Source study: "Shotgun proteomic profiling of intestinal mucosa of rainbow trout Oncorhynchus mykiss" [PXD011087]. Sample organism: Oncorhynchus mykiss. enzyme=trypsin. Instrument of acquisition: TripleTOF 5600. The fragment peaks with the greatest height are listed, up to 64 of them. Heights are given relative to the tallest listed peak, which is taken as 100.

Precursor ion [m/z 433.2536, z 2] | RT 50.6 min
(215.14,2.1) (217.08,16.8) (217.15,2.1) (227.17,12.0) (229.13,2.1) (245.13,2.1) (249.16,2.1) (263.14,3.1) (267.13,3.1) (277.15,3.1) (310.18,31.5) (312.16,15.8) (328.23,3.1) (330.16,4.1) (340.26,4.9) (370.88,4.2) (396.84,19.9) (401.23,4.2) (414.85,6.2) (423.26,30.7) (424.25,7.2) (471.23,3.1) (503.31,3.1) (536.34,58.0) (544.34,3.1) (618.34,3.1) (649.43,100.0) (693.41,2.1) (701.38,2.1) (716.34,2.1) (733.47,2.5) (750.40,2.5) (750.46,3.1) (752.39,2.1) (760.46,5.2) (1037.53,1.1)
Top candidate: DTLLLYK
Certainty: very high, 99%
Formula: C41H68N8O12; Theoretical neutral mass: 864.4957 Da; Explained intensity: 79%
Annotated peaks:
int TL 215.14
b2 217.08
int LL 227.17
int LY 277.15
y2 310.18
b3-H2O 312.16
b3 330.16
int LLL 340.26
y3 423.26
prec-H2O++ 424.25
int LLLY 503.31
y4 536.34
y5 649.43
b6-H2O 701.38
y6 750.46